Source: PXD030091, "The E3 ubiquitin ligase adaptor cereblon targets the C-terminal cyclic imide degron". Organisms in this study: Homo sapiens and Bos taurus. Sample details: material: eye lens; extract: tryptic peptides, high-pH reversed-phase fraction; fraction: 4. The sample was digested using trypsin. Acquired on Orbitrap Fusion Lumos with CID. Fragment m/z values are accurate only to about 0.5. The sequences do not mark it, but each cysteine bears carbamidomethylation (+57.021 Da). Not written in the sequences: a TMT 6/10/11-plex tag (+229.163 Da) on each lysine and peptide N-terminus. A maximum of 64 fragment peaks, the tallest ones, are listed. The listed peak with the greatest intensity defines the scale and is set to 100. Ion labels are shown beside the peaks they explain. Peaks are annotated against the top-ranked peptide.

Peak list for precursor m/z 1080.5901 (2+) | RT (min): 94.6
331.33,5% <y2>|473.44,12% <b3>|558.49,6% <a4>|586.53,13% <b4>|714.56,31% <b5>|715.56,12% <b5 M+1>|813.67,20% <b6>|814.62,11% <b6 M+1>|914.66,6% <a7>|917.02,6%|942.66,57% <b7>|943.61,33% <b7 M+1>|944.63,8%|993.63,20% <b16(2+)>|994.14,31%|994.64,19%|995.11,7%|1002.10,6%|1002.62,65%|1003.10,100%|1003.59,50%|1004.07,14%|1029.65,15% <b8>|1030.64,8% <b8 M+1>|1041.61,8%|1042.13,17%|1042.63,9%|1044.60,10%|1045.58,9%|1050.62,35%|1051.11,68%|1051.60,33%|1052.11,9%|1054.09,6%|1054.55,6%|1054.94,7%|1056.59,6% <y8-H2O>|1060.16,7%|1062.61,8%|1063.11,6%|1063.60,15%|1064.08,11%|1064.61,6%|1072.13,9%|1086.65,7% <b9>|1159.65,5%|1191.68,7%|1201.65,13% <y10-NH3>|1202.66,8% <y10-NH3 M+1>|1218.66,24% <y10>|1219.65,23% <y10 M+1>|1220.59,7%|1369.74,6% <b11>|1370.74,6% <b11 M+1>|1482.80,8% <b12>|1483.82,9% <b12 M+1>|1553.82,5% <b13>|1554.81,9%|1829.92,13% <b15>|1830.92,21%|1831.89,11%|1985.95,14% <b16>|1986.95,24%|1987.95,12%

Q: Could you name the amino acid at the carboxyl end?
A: R, that is, arginine.

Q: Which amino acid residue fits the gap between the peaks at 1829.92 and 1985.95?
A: Observed difference: 156.03. Matching residue: arginine (R). Residue mass: 156.10.

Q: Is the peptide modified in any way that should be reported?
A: No reportable modification.

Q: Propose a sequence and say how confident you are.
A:
1) VGSIQVESGPWLAFERR [secure, 99%]

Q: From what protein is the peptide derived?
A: Beta-crystallin B3 (CRYBB3, P19141, Bos taurus), residues 56 to 72.

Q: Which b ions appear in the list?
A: b3, b4, b5, b6, b7, b8, b9, b11, b12, b13, b15 and b16.

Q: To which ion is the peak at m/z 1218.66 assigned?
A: m/z 1218.66 is identified as y10, representing the last 10 residues (SGPWLAFERR), charge 1+.